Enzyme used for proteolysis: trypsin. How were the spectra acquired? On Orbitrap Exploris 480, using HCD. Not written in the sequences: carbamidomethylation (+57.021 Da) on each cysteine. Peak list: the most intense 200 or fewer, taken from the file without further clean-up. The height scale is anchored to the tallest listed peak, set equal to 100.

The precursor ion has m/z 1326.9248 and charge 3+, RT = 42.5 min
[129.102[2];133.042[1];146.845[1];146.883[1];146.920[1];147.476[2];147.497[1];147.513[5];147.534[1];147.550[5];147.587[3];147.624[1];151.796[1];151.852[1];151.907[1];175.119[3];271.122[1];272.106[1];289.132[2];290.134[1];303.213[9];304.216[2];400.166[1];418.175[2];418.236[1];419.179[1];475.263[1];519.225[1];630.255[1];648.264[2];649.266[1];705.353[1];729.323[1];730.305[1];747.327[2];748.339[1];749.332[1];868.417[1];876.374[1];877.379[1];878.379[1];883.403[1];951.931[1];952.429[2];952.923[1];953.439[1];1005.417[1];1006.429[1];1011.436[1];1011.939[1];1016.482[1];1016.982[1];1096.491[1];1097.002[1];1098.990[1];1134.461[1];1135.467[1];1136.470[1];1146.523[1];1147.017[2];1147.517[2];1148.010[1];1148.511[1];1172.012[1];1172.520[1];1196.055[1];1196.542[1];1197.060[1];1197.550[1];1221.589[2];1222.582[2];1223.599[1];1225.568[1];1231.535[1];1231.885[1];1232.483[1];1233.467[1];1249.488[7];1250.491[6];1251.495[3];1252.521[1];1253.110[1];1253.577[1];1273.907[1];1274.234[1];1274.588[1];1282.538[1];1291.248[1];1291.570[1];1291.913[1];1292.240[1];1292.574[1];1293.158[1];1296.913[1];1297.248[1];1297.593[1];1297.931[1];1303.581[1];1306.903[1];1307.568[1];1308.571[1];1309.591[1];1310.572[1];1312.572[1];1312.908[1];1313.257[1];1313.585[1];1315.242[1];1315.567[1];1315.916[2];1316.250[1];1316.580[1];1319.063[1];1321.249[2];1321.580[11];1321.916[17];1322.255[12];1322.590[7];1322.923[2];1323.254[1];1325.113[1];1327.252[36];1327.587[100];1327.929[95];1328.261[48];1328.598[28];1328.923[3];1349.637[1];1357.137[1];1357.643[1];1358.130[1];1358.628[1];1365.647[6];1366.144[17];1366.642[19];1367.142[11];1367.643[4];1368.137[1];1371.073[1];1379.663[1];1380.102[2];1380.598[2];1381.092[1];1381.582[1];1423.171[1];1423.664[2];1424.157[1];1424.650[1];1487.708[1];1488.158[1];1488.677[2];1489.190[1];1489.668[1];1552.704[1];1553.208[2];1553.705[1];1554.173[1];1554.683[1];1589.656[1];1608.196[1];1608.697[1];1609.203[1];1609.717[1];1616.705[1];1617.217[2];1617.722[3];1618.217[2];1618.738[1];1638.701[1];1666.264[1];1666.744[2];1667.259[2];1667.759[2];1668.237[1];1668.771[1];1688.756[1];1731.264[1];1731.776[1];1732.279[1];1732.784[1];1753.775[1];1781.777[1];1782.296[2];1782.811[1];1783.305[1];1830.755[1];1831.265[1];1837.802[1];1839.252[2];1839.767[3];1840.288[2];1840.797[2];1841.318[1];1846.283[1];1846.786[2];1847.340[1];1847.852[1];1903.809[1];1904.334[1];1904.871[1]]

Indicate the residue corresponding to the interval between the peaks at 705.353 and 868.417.
For a gap of 163.064, the match is tyrosine (Y), with residue mass 163.063.

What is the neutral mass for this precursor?
3977.753 Da = 3 × (m/z − 1.00728).

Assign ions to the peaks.
175.119	y1 +R
303.213	y2 +K
418.236	y3 +D
475.263	y4 +G
705.353	y6 +TE
868.417	y7 +Y
1221.589	y10 +PQQ
1349.637	y11 +Q
883.403	y14^2 +QCQ
951.931	y15^2 +H
1146.523	y18^2 +TCK
1196.055	y19^2 +V
1365.647	y22^2 +PEL
1423.171	y23^2 +D
1616.705	y26^2 +EEE
1666.264	y27^2 +V
289.132	b2 +CK
418.175	b3 +E
519.225	b4 +T
648.264	b5 +E
747.327	b6 +V
876.374	b7 +E
1005.417	b8 +E
1134.461	b9 +E
1249.488	b10 +D
1357.137	y22-NH3^2
1608.196	y26-NH3^2
271.122	b2-H2O
272.106	b2-NH3
400.166	b3-H2O
630.255	b5-H2O
729.323	b6-H2O
730.305	b6-NH3
1371.073	b22-NH3^2
133.042	a1
1321.249	parent-NH3^3
290.134	b2 isotope
304.216	y2 isotope
419.179	b3 isotope
649.266	b5 isotope
877.379	b7 isotope
878.379	b7 2nd isotope
952.429	y15^2 isotope
952.923	y15^2 2nd isotope
1006.429	b8 isotope
1135.467	b9 isotope
1136.470	b9 2nd isotope
1147.017	y18^2 isotope
1147.517	y18^2 2nd isotope
1148.010	y18^2 3rd isotope
1222.582	y10 isotope
1250.491	b10 isotope
1251.495	b10 2nd isotope
1357.643	y22-NH3^2 isotope
1366.144	y22^2 isotope
1366.642	y22^2 2nd isotope
1367.142	y22^2 3rd isotope
1423.664	y23^2 isotope
1424.157	y23^2 2nd isotope
1424.650	y23^2 3rd isotope
1608.697	y26-NH3^2 isotope
1609.203	y26-NH3^2 2nd isotope
1609.717	y26-NH3^2 3rd isotope

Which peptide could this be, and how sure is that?
CKETEVEEEDPELVTCKHQCQQPQQYTEGDKR
Estimated confidence: almost certain, 99%

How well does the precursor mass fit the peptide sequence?
The calculated m/z is 1326.9228, so the error is +1.5 ppm.